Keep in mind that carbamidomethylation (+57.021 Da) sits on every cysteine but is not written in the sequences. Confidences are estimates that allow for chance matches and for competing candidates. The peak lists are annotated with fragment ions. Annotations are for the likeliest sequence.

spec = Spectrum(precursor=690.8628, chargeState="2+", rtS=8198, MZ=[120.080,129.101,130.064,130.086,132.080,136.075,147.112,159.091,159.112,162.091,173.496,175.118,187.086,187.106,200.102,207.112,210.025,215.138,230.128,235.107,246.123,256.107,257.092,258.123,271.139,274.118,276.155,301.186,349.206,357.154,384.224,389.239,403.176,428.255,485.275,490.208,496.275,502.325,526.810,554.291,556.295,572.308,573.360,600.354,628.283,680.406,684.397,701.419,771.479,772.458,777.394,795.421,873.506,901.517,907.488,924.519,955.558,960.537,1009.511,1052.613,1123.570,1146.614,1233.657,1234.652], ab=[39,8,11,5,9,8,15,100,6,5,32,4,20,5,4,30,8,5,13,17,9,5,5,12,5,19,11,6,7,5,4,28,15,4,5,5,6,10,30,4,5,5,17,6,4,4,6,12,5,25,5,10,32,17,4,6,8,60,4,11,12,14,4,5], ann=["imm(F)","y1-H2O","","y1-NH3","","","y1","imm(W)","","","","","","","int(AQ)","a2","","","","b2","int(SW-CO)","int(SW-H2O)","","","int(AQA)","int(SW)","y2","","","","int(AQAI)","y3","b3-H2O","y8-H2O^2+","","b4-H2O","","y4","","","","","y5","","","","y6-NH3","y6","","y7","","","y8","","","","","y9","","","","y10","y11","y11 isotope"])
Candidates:
1. FSWSTAQAILEK: 0.99
Chemical formula: C64H97N15O19 | Precursor mass error: +1.8 ppm | Share of listed intensity explained: 62% | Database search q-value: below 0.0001 | From protein: Ribonuclease H2 subunit A (Rnaseh2a, Q9CWY8) | Organism: Mus musculus | Neutral mass: 1379.711 Da | Residues whose order the peaks leave open: none

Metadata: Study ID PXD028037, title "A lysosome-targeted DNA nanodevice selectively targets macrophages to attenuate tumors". The sample is from Mus musculus. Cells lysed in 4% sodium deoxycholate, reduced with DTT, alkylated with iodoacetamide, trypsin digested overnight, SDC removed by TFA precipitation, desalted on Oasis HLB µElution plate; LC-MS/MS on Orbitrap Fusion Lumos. Proteolysis was carried out with trypsin. The instrument in this experiment was Orbitrap Fusion Lumos; ions were fragmented by HCD.